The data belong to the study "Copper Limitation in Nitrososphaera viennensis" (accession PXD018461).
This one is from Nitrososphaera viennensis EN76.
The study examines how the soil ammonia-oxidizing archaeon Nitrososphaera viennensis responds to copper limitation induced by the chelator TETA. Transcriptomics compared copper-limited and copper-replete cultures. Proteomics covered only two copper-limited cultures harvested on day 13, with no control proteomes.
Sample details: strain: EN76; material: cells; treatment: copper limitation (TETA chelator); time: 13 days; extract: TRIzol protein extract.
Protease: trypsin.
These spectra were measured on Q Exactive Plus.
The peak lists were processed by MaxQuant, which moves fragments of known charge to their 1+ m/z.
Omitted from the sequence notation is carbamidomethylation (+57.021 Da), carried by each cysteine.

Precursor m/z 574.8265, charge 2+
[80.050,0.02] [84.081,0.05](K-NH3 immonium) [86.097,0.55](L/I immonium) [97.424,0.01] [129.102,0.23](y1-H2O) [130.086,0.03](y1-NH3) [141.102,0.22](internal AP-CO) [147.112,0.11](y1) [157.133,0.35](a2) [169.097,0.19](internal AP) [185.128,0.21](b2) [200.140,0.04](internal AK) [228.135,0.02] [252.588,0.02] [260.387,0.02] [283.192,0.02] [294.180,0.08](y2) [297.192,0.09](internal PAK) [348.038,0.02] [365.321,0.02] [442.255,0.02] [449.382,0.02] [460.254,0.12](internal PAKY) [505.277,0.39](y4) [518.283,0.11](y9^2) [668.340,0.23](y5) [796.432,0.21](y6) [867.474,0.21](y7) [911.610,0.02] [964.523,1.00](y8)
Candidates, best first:
* IAPAKYPNFK | 0.99
Mods: none | Formula: C56H85N13O13 | Monoisotopic mass: 1147.6390 Da | Mass error: -0.5 ppm | Matched intensity: 96% | Cleavages seen: 8 of 9 | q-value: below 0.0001